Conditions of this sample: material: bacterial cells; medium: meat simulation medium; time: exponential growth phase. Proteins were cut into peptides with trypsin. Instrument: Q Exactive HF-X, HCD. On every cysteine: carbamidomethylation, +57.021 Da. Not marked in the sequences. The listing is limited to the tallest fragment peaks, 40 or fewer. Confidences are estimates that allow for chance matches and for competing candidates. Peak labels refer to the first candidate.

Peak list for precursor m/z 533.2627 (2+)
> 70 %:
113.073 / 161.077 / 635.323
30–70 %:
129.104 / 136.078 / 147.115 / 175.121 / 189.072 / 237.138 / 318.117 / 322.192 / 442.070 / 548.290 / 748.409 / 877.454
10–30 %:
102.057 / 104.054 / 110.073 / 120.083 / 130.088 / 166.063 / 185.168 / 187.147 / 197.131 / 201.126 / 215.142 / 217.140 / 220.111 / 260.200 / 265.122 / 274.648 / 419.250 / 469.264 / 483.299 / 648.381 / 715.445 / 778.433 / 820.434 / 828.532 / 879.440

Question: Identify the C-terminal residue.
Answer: R, arginine.

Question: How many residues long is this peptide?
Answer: Residues: 9.

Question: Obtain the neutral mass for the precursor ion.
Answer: 1064.511 Da, calculated as (m/z − 1.00728) × 2.

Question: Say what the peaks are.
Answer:
102.06  imm(E)
104.05  imm(M)
120.08  imm(F)
161.08  a(2)
175.12  y(1)
189.07  b(2)
201.13  int IS
274.65  y(4)++
318.12  b(3)
322.19  y(2)
548.29  y(4)
635.32  y(5)
748.41  y(6)
877.45  y(7)

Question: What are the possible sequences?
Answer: GMEISPEFR
Reliability: 99%

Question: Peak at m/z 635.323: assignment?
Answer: The m/z 635.323 peak is y(5), meaning the last 5 residues (SPEFR), charge 1+.

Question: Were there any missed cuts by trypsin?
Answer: The peptide contains none.

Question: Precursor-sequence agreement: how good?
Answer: The deviation from the calculated m/z of 533.2553 is +13.8 ppm.